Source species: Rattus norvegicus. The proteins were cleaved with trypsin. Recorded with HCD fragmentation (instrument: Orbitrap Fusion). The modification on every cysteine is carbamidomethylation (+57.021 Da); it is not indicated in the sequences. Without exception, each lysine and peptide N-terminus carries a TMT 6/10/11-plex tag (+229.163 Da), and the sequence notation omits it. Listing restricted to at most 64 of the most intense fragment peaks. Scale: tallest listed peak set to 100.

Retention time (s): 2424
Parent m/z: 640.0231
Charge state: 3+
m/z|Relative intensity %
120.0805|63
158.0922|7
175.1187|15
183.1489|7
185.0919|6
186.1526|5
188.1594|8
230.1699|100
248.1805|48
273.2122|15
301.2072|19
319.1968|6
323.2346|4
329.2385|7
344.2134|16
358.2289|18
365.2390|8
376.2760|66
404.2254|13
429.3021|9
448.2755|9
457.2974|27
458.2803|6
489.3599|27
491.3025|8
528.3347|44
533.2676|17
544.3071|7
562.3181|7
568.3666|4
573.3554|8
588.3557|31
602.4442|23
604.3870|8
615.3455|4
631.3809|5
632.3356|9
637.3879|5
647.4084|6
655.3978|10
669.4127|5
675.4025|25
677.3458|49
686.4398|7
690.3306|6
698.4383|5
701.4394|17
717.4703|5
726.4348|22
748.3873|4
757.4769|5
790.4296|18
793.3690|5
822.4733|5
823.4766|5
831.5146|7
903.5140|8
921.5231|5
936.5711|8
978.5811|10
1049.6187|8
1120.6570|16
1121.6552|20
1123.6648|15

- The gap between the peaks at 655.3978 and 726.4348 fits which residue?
  That is a gap of 71.0370, so it matches alanine (A) (residue mass 71.0371).

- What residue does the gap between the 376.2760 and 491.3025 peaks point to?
  Gap 115.0265: aspartate (D), residue mass 115.0269.

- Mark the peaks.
  120.0805 F immonium, 230.1699 tag ion, 358.2289 b1, 376.2760 y1, 491.3025 y2, 568.3666 b3, 588.3557 y3, 632.3356 y9^2, 637.3879 b4-18, 655.3978 b4, 698.4383 a5, 726.4348 b5, 748.3873 y4, 936.5711 b7

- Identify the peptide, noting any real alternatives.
  QPISAPLFSCPDK
Posterior probability: 99%
Probably mixed in: AFNDLLK/2 at m/z 639.89, with 448.2755 b2, 489.3599 y2, 562.3181 b3, 602.4442 y3, 677.3458 b4, 717.4703 y4, 790.4296 b5, 831.5146 y5, 903.5140 b6, 978.5811 y6